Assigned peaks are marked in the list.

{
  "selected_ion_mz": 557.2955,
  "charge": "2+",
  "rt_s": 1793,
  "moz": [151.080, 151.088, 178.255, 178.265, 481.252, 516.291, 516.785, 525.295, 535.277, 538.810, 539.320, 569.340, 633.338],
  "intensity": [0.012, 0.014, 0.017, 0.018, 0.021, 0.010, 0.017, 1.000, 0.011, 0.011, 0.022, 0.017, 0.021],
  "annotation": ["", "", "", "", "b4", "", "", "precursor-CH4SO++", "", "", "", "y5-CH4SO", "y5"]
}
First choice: (-17.03)-QVNRPLTM(+15.99)R
Assignment confidence: 0.60
Next best: none
Precursor neutral mass: 1112.576 Da

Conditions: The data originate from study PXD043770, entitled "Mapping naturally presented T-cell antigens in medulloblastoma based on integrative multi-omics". Species of origin: Homo sapiens. Conditions of this sample: material: brain tumor tissue; clinical group: medulloblastoma; extract: HLA class I immunoprecipitation (W6/32). The samples were not digested with a protease. Instrument = Orbitrap Fusion Lumos; fragmentation = CID.